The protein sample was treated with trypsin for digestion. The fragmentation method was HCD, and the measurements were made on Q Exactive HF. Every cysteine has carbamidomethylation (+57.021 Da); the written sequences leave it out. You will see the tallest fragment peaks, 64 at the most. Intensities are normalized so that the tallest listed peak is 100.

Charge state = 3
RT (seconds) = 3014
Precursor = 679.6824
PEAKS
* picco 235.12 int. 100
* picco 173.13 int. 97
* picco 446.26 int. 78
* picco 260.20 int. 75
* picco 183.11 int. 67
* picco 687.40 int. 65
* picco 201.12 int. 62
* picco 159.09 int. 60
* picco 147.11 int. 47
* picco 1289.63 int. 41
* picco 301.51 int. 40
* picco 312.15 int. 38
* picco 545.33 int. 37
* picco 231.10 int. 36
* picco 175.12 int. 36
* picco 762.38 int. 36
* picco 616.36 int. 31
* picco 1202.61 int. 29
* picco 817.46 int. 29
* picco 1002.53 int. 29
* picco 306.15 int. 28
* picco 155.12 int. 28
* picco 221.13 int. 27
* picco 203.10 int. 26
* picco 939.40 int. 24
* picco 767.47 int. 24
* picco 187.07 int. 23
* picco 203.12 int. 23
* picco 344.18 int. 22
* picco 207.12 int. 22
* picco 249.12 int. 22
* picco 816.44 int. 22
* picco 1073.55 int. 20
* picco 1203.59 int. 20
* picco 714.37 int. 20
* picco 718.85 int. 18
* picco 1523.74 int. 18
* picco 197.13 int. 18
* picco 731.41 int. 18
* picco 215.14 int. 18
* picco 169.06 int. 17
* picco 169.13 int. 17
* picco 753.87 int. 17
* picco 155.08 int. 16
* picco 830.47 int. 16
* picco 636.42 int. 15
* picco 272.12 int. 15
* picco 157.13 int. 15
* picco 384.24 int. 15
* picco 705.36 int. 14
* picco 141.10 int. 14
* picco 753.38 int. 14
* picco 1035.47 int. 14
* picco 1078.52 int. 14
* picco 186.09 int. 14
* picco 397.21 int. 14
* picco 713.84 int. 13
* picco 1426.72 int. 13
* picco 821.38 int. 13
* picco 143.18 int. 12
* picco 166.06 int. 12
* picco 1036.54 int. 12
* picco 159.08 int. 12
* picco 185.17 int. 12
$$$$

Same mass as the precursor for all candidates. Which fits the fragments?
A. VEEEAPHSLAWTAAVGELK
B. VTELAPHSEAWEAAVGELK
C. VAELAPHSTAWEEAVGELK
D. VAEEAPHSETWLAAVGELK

Answer B: VTELAPHSEAWEAAVGELK. b and y ions that find a matching peak: 6 for A, 16 for B, 5 for C and 7 for D.

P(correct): 99%
Fragment matches:
  147.11 y1+
  260.20 y2+
  446.26 y4+
  545.33 y5+
  616.36 y6+
  687.40 y7+
  816.44 y8+
  1002.53 y9+
  1073.55 y10+
  1202.61 y11+
  1289.63 y12+
  1426.72 y13+
  713.84 y13++
  1523.74 y14+
  762.38 y14++
  201.12 b2+
  753.38 y14-H2O++
  753.87 y14-NH3++
  183.11 b2-H2O+
  312.15 b3-H2O+
  1203.59 b11-H2O+
  173.13 a2+
  169.06 int GE-H2O
  187.07 int GE
  203.10 int TE-CO
  207.12 int PH-CO
  231.10 int TE
  235.12 int PH
  272.12 int EAA
  344.18 int TEL
  159.09 imm(W)